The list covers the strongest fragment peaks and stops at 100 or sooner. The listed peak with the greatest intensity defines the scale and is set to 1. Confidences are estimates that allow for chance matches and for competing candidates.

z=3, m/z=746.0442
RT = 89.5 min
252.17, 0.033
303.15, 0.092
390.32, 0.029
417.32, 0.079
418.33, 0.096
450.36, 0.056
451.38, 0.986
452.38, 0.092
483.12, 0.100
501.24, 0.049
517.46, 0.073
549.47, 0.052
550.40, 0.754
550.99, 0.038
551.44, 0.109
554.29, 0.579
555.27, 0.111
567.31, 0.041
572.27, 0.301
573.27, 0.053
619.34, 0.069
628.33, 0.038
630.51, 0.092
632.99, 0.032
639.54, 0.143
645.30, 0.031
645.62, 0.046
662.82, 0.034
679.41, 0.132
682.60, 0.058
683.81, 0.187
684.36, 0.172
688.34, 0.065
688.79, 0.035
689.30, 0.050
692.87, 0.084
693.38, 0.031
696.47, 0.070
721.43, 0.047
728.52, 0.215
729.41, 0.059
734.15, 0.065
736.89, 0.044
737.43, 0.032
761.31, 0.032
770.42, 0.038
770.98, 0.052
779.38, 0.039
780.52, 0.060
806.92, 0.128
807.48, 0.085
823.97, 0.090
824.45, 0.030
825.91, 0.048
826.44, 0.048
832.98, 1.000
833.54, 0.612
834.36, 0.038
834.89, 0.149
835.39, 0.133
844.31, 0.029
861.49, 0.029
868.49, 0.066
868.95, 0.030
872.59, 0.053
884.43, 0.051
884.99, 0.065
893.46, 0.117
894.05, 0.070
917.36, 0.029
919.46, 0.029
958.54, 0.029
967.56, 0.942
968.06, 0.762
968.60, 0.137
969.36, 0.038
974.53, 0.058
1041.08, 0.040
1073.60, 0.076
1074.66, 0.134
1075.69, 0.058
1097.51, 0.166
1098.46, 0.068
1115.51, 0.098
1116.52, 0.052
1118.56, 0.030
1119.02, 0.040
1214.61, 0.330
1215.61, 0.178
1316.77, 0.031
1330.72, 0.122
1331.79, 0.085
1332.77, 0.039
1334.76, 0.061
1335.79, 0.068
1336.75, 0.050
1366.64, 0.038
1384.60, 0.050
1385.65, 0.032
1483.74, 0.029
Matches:
1. [Acetyl]-MEPTAPSLTEEDLTEVK[TMTpro], 99%
Elemental formula: C90[13C]7H159N19[15N]2O36S; Theoretical neutral mass: 2235.1153 Da; Explained intensity: 47%; Measured neutral mass: 2235.111 Da; Stretches of unproven order: M1-E2, P3-T4, P6-L8, T9-L13
Peak annotations:
451.38 y_1 +K[TMTpro]
550.40 y_2 +V
679.41 y_3 +E
780.52 y_4 +T
684.36 y_9++
832.98 y_12++ +PSL
868.49 y_13++ +A
967.56 y_15++ +PT
303.15 b_2 +[Acetyl]-ME
501.24 b_4 +PT
572.27 b_5 +A
779.38 b_14++
823.97 y_12-H2O++
483.12 b_4-H2O
554.29 b_5-H2O
834.89 b_15-H2O++
893.46 b_16++ or y_5
452.38 y_1 isotope
555.27 b_5-H2O isotope
573.27 b_5 isotope

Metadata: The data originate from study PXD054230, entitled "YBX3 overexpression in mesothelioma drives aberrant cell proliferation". Sampled organism(s): Homo sapiens. OOPS (AGPC phase partition) interfaces and inputs solubilised in RapiGest, reduced, alkylated, trypsin digested, TMTpro labelled, high-pH reverse-phase fractionated; nano-LC C18 on Orbitrap Eclipse, DDA with TMT MS2/MS3. Experimental condition: material: cultured cells; mixed conditions: mesothelioma patient-derived cell lines 7T, 8T, 13T and healthy primary control cells. Proteolysis was carried out with trypsin. Precursors were fragmented using CID. Fragment tolerance: 0.5 m/z.